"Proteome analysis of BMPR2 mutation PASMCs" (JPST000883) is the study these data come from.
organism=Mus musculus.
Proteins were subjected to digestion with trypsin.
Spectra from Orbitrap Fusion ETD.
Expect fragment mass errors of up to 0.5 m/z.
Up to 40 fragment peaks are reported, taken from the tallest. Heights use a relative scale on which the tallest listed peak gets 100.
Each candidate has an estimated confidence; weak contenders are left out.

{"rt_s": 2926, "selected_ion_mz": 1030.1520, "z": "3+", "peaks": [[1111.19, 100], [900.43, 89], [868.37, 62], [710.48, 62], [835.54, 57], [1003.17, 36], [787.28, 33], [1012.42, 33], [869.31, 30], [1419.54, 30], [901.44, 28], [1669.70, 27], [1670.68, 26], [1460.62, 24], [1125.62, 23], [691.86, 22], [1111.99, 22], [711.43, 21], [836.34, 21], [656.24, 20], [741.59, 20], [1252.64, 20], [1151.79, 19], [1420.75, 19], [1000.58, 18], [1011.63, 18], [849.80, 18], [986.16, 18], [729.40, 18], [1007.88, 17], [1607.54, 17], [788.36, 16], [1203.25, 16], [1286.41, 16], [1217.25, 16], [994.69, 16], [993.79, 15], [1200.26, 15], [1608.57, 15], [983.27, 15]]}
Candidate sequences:
* GETLRTELPQKEVFSSSDTDPDMAFC[Carbamidomethyl]K 90%
Molecular formula: C131H206N34O48S2
Theoretical neutral mass: 3087.4165 Da
Precursor mass error: +5.7 ppm
Explained intensity: 54%
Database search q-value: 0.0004
Protein's organism: Mus musculus
Precursor neutral mass: 3087.434 Da
Order taken from the database: G1-E7, P9-Q10, K11-E12, S17-D18, P21-D22, M23-K27
Fragment assignments:
m/z 656.24: y5
m/z 691.86: b12^2
m/z 741.59: b13^2
m/z 787.28: b7
m/z 788.36: b7+i
m/z 868.37: y7
m/z 869.31: y7+i
m/z 900.43: b8
m/z 901.44: b8+i
m/z 983.27: y8
m/z 1003.17: b18^2
m/z 1111.19: b20^2
m/z 1125.62: b10
m/z 1151.79: y20^2
m/z 1217.25: b22^2
m/z 1286.41: y11
m/z 1460.62: y13
m/z 1607.54: y14
m/z 1608.57: y14+i